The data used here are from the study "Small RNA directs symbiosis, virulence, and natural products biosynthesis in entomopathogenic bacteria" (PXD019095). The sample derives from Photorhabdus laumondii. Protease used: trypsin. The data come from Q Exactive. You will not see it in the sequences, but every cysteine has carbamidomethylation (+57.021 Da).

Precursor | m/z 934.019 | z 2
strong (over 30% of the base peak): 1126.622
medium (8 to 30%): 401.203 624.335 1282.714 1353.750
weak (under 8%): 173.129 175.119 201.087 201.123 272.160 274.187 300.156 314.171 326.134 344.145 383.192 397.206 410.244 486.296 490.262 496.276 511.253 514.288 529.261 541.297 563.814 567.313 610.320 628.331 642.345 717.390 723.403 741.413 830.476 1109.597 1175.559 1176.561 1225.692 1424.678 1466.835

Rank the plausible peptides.
TVAEIAGVPAQINISEVR [very strong]

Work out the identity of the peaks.
- a2, 173.129
- y1, 175.119
- internal-AE, 201.087
- b2, 201.123
- b3, 272.160
- y2, 274.187
- internal-VAE, 300.156
- internal-AEI, 314.171
- b4-H2O, 383.192
- b4, 401.203
- internal-PAQI, 410.244
- a5, 486.296
- y4, 490.262
- b5-H2O, 496.276
- b5, 514.288
- y10++, 563.814
- b6-H2O, 567.313
- b7-H2O, 624.335
- b7, 642.345
- y6, 717.390
- b8-H2O, 723.403
- b8, 741.413
- y7, 830.476
- y10-NH3, 1109.597
- y10, 1126.622
- y11, 1225.692
- y12, 1282.714
- y13, 1353.750
- y14, 1466.835